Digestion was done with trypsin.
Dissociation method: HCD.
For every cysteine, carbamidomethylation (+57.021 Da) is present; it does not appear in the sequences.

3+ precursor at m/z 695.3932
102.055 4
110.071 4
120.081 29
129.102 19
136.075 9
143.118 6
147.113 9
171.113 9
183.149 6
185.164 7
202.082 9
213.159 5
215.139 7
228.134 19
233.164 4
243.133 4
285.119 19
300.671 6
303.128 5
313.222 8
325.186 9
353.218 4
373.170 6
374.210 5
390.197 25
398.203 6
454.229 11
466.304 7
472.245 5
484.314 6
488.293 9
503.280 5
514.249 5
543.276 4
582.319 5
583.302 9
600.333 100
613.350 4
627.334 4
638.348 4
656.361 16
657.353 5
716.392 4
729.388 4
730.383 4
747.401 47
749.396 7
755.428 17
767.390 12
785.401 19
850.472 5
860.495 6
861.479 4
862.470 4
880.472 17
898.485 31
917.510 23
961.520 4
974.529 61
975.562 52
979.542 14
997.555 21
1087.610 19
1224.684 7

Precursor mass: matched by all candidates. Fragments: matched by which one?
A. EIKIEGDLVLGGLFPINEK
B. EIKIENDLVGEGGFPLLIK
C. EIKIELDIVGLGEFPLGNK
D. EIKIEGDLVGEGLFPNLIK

Answer: A
Matched ions (b and y): 16 for A, 4 for B, 6 for C and 8 for D.

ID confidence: almost certain
Fragment matches: 147.11 [y1], 390.20 [y3], 503.28 [y4], 600.33 [y5], 300.67 [y5++], 747.40 [y6], 917.51 [y8], 974.53 [y9], 1087.61 [y10], 243.13 [b2], 484.31 [b4], 613.35 [b5], 785.40 [b7], 898.49 [b8], 997.56 [b9], 1224.68 [b12], 129.10 [y1-H2O], 373.17 [y3-NH3], 582.32 [y5-H2O], 583.30 [y5-NH3], 729.39 [y6-H2O], 353.22 [b3-H2O], 466.30 [b4-H2O], 767.39 [b7-H2O], 880.47 [b8-H2O], 979.54 [b9-H2O], 102.06 [a1], 215.14 [a2], 143.12 [int LG-CO], 171.11 [int LG], 185.16 [int LV-CO], 213.16 [int LV], 228.13 [int IN], 325.19 [int PIN], 454.23 [int PINE], 120.08 [imm. F]